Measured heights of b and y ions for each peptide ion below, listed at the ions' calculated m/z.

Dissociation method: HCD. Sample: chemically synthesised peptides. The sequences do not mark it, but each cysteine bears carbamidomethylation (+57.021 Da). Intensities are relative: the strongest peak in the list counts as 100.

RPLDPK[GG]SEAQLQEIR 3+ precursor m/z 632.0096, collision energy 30
| 175.119 | 19.0 | = y1+
| 288.203 | 14.0 | = y2+
| 367.245 | 12.0 | = b3+
| 411.235 | 8.0 | = b6++
| 417.246 | 18.0 | = y3+
| 482.272 | 100.0 | = b4+
| 519.272 | 10.0 | = b8++
| 545.304 | 43.0 | = y4+
| 554.791 | 13.0 | = b9++
| 579.325 | 10.0 | = b5+
| 618.820 | 8.0 | = b10++
| 658.388 | 52.0 | = y5+
| 675.362 | 8.0 | = b11++
| 706.878 | 26.0 | = y11++
| 786.447 | 41.0 | = y6+
| 857.484 | 38.0 | = y7+
| 986.527 | 21.0 | = y8+
| 1073.559 | 34.0 | = y9+

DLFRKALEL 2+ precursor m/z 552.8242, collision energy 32
| 132.102 | 50.9 | = y1+
| 229.118 | 41.8 | = b2+
| 261.145 | 12.7 | = y2+
| 366.214 | 27.3 | = b6++
| 422.756 | 41.8 | = b7++
| 438.769 | 38.2 | = y7++
| 487.277 | 69.1 | = b8++
| 495.311 | 81.8 | = y8++
| 660.383 | 16.4 | = b5+
| 729.462 | 14.6 | = y6+
| 731.420 | 83.6 | = b6+
| 844.504 | 100.0 | = b7+
| 876.530 | 65.5 | = y7+
| 973.547 | 45.5 | = b8+

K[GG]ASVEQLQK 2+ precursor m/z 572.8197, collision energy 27
| 147.113 | 19.0 | = y1+
| 275.171 | 15.0 | = y2+
| 314.182 | 37.0 | = b2+
| 388.255 | 10.0 | = y3+
| 401.214 | 11.0 | = b3+
| 500.283 | 13.0 | = b4+
| 629.325 | 7.0 | = b5+
| 645.357 | 26.0 | = y5+
| 744.425 | 13.0 | = y6+
| 757.384 | 12.0 | = b6+
| 831.457 | 100.0 | = y7+
| 870.468 | 17.0 | = b7+
| 902.494 | 35.0 | = y8+
| 998.527 | 18.0 | = b8+